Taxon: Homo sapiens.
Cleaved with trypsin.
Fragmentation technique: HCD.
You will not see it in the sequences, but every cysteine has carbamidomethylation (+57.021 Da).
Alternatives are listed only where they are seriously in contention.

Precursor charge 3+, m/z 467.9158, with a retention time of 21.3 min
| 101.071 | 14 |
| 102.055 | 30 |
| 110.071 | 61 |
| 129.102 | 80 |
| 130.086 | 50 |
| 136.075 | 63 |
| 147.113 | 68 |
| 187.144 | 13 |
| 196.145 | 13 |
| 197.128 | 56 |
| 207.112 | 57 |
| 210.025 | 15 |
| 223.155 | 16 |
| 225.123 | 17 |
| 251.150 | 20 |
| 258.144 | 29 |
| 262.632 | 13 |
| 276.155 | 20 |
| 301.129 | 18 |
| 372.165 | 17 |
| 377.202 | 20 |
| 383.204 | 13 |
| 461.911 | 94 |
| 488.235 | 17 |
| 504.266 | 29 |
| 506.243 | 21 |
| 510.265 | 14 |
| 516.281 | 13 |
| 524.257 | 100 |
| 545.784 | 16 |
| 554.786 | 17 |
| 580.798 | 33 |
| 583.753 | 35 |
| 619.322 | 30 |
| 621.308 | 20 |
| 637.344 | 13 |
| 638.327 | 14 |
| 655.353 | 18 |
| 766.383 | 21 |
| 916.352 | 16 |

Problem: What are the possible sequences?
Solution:
  QLERQQLETEK, secure, 99%

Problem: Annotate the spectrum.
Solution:
147.113 → y1
276.155 → y2
377.202 → y3
506.243 → y4
619.322 → y5
516.281 → y8++
580.798 → y9++
637.344 → y10++
655.353 → b5
129.102 → y1-H2O
130.086 → y1-NH3
258.144 → y2-H2O
488.235 → y4-H2O
225.123 → b2-NH3
510.265 → b4-NH3
638.327 → b5-NH3
766.383 → b6-NH3
383.204 → b6-H2O++
504.266 → b8-H2O++
554.786 → b9-H2O++
101.071 → a1
461.911 → precursor-H2O+++
102.055 → imm. E

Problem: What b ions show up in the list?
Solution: b5.

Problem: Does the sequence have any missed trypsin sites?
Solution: 1, after R4.